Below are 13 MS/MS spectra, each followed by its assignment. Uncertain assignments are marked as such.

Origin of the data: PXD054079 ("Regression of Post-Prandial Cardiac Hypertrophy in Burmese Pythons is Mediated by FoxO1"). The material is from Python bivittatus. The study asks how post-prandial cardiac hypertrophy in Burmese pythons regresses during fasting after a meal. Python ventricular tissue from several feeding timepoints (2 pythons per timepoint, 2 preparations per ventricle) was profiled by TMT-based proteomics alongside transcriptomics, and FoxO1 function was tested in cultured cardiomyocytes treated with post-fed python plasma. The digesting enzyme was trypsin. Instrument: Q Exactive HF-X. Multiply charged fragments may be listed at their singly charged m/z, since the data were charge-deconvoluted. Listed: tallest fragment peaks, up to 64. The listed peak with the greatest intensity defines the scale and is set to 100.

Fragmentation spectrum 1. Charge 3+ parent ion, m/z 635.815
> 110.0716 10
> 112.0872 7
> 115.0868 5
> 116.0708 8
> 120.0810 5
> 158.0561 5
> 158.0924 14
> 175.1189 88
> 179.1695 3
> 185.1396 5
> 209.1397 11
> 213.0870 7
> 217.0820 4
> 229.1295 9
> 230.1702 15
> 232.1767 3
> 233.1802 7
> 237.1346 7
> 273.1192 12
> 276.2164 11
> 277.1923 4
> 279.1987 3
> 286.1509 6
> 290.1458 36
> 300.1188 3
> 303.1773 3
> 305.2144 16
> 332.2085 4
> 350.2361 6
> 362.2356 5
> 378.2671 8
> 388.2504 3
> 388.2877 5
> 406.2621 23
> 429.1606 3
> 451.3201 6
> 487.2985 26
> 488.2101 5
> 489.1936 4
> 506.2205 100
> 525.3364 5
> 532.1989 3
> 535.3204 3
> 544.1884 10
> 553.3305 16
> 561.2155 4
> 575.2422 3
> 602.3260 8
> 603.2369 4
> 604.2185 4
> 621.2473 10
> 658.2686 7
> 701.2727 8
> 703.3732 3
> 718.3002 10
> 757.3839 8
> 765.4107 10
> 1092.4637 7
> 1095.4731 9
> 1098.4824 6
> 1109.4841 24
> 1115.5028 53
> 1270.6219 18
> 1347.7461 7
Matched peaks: none made
Sequences that fit: unassigned

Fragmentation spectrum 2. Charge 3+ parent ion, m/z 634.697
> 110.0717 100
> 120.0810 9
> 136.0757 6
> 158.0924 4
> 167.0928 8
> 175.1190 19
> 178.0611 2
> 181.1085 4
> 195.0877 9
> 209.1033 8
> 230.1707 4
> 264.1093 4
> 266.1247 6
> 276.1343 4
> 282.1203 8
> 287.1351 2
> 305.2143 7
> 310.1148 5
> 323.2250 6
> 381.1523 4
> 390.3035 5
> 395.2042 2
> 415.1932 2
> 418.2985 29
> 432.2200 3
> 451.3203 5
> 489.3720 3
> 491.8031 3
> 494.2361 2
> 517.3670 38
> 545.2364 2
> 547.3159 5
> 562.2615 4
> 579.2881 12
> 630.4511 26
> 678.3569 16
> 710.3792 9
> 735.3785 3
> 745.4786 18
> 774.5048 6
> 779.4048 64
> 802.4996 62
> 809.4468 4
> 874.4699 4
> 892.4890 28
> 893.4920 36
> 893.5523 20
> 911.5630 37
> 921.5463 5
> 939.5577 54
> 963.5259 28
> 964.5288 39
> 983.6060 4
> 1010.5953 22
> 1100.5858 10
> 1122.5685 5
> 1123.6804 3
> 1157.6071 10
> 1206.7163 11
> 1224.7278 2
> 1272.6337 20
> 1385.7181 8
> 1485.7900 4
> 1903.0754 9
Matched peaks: none made
Sequences that fit: unassigned

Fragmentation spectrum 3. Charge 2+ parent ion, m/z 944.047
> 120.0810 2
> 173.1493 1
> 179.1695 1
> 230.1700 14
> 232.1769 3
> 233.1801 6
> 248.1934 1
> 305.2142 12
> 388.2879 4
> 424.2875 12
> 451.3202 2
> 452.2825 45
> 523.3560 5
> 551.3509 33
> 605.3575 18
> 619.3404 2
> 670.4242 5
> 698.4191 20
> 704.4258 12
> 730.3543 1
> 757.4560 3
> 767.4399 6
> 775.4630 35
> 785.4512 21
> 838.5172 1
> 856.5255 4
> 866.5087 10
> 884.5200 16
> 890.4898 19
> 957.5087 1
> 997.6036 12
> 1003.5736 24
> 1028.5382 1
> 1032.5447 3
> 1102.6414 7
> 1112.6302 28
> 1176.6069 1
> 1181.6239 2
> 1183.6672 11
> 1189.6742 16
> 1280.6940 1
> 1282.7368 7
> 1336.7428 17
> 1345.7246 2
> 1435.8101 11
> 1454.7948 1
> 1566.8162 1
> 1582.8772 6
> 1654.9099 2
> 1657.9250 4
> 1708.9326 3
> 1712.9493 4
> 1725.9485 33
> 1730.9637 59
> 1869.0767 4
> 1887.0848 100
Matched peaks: none made
Sequences that fit: unassigned

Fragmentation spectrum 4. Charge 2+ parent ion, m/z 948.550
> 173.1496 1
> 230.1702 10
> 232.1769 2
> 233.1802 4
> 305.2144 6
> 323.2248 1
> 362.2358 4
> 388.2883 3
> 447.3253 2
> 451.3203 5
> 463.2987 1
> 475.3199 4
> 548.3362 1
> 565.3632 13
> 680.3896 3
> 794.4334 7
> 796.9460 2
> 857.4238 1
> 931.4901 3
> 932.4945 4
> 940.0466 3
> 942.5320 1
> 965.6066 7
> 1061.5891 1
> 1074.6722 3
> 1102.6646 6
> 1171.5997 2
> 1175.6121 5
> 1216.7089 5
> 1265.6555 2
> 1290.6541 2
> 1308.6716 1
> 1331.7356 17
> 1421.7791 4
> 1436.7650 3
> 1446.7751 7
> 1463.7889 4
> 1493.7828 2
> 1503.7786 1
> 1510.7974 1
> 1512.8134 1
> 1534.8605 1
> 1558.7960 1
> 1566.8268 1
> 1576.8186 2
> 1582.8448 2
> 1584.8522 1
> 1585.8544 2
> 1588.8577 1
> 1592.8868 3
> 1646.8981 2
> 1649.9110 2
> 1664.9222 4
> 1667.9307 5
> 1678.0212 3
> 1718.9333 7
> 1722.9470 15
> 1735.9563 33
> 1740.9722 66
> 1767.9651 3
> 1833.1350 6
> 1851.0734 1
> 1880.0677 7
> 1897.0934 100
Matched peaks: none made
Sequences that fit: unidentified

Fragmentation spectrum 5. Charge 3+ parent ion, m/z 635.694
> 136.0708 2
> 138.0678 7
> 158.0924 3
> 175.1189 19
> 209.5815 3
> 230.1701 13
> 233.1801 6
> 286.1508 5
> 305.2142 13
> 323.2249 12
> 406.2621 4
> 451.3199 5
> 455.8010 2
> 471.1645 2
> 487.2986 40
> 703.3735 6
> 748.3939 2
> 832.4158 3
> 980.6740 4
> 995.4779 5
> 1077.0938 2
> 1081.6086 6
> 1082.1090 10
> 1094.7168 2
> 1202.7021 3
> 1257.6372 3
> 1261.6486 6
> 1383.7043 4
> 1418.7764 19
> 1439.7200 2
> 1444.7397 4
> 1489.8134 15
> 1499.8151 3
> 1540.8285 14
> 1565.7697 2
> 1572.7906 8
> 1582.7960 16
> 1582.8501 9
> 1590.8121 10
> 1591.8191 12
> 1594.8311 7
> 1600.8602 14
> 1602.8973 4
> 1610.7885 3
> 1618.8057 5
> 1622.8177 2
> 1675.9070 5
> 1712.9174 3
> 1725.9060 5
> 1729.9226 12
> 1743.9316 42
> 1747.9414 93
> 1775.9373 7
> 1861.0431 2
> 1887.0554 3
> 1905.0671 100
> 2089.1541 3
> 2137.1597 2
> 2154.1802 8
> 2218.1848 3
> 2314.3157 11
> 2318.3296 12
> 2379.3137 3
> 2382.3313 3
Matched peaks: none made
Sequences that fit: no peptide assigned

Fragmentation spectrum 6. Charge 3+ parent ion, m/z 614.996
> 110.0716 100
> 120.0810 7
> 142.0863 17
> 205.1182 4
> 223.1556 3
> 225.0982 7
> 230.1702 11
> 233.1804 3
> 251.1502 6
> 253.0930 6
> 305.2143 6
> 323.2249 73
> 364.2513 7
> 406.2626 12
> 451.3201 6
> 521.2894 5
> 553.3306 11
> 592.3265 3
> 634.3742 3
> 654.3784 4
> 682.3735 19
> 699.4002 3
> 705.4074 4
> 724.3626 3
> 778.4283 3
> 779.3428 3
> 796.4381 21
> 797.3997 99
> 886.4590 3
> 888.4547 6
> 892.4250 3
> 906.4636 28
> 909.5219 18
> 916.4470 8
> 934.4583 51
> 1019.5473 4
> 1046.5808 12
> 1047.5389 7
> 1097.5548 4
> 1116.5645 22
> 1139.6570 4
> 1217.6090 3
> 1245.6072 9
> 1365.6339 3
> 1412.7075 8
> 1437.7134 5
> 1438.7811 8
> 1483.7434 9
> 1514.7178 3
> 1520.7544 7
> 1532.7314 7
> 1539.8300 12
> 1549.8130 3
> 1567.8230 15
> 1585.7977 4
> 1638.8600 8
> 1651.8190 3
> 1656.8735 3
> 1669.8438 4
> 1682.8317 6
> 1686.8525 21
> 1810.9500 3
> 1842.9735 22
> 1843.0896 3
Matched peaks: none made
Sequences that fit: no reliable match

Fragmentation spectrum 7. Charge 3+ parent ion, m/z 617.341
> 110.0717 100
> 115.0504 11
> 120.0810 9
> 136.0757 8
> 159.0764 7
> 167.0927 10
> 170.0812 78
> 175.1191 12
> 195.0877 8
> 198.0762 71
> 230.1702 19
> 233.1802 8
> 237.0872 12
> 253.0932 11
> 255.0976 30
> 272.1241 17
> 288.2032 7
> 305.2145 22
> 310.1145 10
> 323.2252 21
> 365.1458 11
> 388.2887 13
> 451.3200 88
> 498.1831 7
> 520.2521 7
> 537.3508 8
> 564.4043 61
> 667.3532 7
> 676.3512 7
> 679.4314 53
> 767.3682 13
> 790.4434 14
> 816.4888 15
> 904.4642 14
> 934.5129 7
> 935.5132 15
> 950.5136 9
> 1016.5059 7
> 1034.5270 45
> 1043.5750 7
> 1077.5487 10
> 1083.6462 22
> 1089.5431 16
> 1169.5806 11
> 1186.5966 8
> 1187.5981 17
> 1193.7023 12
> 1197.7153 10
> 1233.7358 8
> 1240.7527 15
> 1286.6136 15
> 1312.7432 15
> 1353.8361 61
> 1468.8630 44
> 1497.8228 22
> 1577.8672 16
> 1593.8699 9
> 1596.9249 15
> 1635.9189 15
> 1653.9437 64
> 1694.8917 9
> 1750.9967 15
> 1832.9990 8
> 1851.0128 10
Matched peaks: none made
Sequences that fit: not identified

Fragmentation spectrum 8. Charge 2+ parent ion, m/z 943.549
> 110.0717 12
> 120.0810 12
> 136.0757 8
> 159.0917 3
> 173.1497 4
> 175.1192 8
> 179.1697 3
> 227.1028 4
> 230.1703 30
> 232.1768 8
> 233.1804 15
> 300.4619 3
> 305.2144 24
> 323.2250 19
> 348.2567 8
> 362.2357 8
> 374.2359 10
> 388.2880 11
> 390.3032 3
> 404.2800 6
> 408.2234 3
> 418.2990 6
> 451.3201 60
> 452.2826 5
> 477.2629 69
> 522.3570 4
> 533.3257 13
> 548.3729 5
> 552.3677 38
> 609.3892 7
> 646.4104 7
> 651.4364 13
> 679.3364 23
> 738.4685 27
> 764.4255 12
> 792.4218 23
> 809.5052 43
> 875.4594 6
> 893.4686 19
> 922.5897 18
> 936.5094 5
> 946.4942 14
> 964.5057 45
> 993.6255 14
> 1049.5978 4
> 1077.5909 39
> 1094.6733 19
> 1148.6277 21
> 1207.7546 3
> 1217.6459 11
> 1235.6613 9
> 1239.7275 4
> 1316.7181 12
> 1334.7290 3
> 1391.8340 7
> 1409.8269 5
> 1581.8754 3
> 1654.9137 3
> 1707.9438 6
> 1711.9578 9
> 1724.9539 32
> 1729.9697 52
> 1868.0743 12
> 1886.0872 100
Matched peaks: none made
Sequences that fit: not identified

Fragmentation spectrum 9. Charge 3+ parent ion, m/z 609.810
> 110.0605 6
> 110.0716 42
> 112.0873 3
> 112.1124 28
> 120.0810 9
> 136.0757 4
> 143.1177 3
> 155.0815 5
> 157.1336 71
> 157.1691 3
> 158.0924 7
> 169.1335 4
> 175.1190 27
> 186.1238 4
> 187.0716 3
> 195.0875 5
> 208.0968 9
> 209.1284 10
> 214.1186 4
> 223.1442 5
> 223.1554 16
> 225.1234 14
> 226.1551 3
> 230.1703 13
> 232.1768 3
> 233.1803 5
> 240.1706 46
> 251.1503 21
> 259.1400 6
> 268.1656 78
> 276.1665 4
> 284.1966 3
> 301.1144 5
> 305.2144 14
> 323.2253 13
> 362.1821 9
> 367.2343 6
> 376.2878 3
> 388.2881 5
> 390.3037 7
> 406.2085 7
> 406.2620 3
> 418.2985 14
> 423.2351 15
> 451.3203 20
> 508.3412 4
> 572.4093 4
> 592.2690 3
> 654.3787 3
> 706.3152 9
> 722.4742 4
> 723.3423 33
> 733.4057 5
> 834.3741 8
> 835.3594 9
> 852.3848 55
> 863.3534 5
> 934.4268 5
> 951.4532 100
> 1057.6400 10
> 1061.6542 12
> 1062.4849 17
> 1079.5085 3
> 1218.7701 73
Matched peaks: none made
Sequences that fit: unassigned

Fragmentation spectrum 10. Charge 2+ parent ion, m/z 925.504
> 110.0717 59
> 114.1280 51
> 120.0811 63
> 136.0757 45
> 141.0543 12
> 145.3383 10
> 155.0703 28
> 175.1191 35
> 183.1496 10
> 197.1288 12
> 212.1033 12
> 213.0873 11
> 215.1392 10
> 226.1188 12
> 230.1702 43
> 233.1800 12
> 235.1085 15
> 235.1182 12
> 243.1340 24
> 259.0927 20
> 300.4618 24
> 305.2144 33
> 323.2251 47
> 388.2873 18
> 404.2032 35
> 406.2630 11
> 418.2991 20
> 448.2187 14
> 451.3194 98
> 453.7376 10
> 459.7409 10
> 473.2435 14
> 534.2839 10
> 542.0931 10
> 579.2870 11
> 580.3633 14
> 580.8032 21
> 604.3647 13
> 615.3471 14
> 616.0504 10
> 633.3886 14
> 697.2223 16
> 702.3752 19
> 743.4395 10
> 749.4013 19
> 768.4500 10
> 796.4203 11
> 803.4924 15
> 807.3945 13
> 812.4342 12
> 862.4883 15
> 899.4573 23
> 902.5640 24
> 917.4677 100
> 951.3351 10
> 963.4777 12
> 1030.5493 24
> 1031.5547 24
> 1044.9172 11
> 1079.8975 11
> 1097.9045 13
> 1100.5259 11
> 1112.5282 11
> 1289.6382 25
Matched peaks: none made
Sequences that fit: unidentified

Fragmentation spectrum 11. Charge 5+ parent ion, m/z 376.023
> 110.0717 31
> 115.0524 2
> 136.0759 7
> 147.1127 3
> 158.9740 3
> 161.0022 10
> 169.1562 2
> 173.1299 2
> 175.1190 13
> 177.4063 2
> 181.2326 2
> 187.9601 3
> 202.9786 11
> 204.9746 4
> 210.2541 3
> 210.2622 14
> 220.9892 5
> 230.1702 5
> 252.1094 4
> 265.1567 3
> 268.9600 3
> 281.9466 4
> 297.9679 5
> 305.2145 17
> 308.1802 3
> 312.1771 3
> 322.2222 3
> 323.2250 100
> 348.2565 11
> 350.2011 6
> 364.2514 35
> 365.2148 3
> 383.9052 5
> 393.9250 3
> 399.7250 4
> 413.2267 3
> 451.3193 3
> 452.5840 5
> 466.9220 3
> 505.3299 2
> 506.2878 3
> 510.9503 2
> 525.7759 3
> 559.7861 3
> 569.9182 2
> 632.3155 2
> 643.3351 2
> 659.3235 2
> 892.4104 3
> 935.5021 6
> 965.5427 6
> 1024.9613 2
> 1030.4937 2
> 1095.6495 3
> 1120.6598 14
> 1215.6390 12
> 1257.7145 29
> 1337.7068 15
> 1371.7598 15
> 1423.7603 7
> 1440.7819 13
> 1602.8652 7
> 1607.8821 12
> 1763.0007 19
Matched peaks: none made
Sequences that fit: no peptide assigned

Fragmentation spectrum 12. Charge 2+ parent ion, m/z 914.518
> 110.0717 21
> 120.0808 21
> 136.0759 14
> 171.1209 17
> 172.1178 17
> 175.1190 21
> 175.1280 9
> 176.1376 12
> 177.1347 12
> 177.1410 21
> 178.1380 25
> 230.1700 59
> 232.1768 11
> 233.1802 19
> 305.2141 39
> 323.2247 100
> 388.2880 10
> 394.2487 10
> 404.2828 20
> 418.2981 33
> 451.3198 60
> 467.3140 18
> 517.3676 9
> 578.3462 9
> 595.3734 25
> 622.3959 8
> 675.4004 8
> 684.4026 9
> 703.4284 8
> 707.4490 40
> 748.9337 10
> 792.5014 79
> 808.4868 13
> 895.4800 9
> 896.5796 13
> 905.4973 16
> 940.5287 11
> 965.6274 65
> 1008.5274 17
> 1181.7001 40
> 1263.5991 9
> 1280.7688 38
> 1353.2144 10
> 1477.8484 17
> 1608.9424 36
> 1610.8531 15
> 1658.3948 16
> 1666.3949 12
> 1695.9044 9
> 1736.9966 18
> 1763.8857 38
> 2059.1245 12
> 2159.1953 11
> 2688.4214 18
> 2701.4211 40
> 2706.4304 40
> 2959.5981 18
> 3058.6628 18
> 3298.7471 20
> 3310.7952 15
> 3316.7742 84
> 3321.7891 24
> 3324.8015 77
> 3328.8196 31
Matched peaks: none made
Sequences that fit: not identified

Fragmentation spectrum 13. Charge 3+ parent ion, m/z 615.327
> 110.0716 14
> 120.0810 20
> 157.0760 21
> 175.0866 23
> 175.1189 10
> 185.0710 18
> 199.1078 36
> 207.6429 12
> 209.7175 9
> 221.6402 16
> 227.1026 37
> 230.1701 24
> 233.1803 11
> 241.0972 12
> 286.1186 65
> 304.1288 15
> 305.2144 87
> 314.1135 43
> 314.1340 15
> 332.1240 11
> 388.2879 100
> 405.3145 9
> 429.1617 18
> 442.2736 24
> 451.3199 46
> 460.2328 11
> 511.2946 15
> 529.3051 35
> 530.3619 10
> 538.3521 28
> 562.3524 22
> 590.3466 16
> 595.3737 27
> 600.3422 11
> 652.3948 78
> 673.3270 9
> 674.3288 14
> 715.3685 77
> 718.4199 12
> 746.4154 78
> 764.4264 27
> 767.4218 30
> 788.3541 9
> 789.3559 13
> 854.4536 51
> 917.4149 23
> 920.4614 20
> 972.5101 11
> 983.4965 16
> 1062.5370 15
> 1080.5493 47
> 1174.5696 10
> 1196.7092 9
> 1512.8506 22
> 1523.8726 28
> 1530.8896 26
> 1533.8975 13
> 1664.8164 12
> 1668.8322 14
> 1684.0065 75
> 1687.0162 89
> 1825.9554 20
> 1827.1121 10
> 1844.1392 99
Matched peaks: none made
Sequences that fit: no confident match